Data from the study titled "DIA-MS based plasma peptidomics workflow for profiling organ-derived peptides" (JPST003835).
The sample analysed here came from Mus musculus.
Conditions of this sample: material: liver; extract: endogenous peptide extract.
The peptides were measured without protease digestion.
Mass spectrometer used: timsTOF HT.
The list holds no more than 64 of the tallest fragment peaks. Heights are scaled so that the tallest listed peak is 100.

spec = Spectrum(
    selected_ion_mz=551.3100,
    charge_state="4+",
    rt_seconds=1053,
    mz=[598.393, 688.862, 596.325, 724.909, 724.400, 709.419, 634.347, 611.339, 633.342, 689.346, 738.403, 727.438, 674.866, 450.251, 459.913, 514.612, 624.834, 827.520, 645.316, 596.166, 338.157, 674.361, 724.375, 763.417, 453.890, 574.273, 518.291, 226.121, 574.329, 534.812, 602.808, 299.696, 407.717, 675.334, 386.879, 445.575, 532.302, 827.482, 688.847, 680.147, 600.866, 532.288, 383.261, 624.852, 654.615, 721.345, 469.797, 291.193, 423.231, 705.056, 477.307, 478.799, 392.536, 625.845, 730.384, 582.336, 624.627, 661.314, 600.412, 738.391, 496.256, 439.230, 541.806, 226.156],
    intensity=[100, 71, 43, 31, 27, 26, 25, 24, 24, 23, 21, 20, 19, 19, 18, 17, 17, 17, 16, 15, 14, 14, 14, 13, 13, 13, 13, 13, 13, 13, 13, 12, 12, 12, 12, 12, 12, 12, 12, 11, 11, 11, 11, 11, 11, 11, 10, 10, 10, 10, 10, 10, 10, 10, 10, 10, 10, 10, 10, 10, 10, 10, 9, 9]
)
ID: AHRMKRPWQGQVEPQLLK
How sure: 0.90
Other possibilities: none in contention
Elemental formula: C98H160N32O24S
Backbone bonds with an ion: 6 of 17
Protein: Galactose-1-phosphate uridylyltransferase (Galt, Q03249)
Residues: 46-63
Observed mass: 2201.211 Da
Residues the ladder does not order: A1-W8, P14-K18
Explained peaks: 598.39 y5+, 299.70 y5++, 727.44 y6+, 532.29 b8++, 596.33 b9++, 624.83 b10++, 688.86 b11++, 738.39 b12++, 709.42 y6-H2O+, 763.42 b6-NH3+